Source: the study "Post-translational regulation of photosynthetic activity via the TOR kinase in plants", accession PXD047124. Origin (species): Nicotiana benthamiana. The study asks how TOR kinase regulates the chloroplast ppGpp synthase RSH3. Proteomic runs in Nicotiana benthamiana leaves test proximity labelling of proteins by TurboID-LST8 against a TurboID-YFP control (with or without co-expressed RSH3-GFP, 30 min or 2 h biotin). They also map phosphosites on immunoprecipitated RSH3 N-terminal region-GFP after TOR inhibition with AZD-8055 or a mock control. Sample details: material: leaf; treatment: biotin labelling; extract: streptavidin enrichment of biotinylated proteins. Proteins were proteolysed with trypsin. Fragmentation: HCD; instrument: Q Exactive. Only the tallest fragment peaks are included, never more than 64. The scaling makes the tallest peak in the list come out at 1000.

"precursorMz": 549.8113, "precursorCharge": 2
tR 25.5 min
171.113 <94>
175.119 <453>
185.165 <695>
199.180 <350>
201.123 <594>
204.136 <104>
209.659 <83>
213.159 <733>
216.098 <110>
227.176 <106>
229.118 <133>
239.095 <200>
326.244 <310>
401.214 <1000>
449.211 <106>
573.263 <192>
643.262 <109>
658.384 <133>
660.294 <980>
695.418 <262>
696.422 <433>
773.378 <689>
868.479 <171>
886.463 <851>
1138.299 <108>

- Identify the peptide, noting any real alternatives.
  LVLLSGDPER
Confidence: very high

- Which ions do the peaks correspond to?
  {"y1+": 175.12, "y3+": 401.21, "y5+": 573.26, "y6+": 660.29, "y7+": 773.38, "y8+": 886.46, "b2+": 213.16, "b3+": 326.24, "y6-NH3+": 643.26, "a2+": 185.17, "int LL-CO": 199.18, "int LS": 201.12, "int LL": 227.18}

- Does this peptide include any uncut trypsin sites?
  It has none.